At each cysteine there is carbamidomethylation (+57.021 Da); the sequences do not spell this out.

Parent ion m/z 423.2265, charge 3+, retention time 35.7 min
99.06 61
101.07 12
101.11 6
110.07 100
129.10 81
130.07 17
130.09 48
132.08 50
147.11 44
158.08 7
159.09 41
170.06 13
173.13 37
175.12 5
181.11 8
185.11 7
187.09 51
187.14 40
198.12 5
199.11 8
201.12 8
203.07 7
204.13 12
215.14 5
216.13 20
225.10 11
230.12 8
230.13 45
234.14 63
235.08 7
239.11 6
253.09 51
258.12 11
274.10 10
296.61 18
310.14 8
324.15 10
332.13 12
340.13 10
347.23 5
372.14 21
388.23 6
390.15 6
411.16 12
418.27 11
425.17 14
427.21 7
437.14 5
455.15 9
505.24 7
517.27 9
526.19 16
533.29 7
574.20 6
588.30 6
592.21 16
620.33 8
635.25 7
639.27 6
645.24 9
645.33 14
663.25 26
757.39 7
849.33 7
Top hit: TLVTHQTGPEGK
Assignment confidence: 0.90
Chemical formula: C54H90N16O19 | Theoretical neutral mass: 1266.6568 Da | Share of listed intensity explained: 30% | Bonds covered: 5 of 11 | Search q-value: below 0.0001 | Species: Staphylococcus aureus | Neutral mass: 1266.658 Da
Ion assignments:
99.06 61 ?
101.07 12 Imm-Q
101.11 6 Imm-K
110.07 100 Imm-H
129.10 81 y1-H2O
130.07 17 ?
130.09 48 y1-NH3
132.08 50 ?
147.11 44 y1
158.08 7 ?
159.09 41 ?
170.06 13 ?
173.13 37 ?
175.12 5 ?
181.11 8 ?
185.11 7 ?
187.09 51 ?
187.14 40 a2
198.12 5 ?
199.11 8 ?
201.12 8 ?
203.07 7 ?
204.13 12 y2
215.14 5 b2
216.13 20 ?
225.10 11 ?
230.12 8 ?
230.13 45 ?
234.14 63 ?
235.08 7 ?
239.11 6 ?
253.09 51 ?
258.12 11 ?
274.10 10 ?
296.61 18 ?
310.14 8 ?
324.15 10 ?
332.13 12 ?
340.13 10 ?
347.23 5 ?
372.14 21 ?
388.23 6 ?
390.15 6 ?
411.16 12 ?
418.27 11 ?
425.17 14 ?
427.21 7 y8^2
437.14 5 ?
455.15 9 ?
505.24 7 ?
517.27 9 ?
526.19 16 ?
533.29 7 ?
574.20 6 ?
588.30 6 y6
592.21 16 ?
620.33 8 ?
635.25 7 ?
639.27 6 ?
645.24 9 ?
645.33 14 ?
663.25 26 ?
757.39 7 ?
849.33 7 ?
Probable second peptide in the scan: AWHDHSDAISK (3+), giving y2 234.14, b2 258.12, y3 347.23, y4 418.27, y5 533.29, y6 620.33, y7 757.39, b7 849.33

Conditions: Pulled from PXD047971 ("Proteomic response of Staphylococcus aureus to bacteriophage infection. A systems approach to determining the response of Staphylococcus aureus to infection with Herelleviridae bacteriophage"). Sample from Staphylococcus aureus. The sample: strain: SA191REV (sequence type 239); material: cells; medium: LB. Digestion of the proteins employed trypsin. These spectra were measured on Q Exactive HF.